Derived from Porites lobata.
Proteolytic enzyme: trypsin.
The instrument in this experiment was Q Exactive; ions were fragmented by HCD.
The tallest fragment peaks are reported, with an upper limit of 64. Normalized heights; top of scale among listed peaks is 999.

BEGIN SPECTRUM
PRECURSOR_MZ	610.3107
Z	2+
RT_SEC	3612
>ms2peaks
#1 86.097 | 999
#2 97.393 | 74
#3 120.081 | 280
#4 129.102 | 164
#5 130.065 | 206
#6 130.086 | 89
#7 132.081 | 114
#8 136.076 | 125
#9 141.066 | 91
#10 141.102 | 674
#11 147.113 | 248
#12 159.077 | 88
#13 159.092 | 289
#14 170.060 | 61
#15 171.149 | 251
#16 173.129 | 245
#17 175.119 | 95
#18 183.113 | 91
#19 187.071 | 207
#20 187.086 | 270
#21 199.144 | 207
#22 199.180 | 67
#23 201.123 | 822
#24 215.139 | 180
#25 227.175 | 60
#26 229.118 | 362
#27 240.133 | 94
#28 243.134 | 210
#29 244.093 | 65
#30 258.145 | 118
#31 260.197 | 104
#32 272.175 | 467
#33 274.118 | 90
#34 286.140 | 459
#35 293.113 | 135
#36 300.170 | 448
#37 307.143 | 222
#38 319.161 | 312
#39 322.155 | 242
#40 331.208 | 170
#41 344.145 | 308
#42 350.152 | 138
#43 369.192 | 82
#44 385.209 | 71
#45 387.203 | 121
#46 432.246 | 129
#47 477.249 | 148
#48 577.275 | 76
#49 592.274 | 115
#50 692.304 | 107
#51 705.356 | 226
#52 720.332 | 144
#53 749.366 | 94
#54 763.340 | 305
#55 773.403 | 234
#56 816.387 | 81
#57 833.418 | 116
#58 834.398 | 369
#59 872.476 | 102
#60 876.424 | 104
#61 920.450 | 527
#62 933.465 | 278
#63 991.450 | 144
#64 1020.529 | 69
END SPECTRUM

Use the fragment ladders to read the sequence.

The precursor ion at m/z 610.3107 carries charge 2+, so its neutral mass is 1218.607 Da.

From the C-terminus, the y series, with water plus one proton (19.018) as its origin:
y1 147.113: +128.095 = K
y2 307.143: +160.030 = C(+57.02)
y4 477.249: +170.106 = a mass that would fit A + V, or G + L/I
y5 592.274: +115.025 = D
y6 720.332: +128.058 = Q
y7 833.418: +113.086 = L/I
y8 920.450: +87.032 = S
Last y -> MH+ (whole peptide): 299.16 = a mass that would fit L/I + W

Beginning at a proton (1.007), read the b ions from the N-terminus:
b2 300.170: +299.163 = a mass that would fit L/I + W
b3 387.203: +87.033 = S

So far the sequence reads {299.163}SLQD{170.106}C[Carbamidomethyl]K, with masses in place of the unread parts. Mass does not tell L from I, so L stands for either.

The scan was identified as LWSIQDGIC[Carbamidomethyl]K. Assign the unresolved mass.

The gap of 299.163 is LW, calculated 299.163.
The gap of 170.106 is GI, calculated 170.106.
Peptide mass: 1218.607 Da (calculated).

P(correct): 99%
Assigned peaks: immonium L/I = 86.097, y1-H2O = 129.102, y1-NH3 = 130.086, y1 = 147.113, immonium W = 159.092, a2 = 272.175, b2 = 300.170, y2 = 307.143, b3-H2O = 369.192, b3 = 387.203, y4 = 477.249, y5 = 592.274, y6 = 720.332, y7-NH3 = 816.387, y7 = 833.418, y8 = 920.450
Another precursor seems to contribute: ADVVESWIGDK (2+, m/z 609.80): b2 = 187.071, b3 = 286.140, y3 = 319.161, b4 = 385.209, y4 = 432.246, y6 = 705.356, y7 = 834.398, y8 = 933.465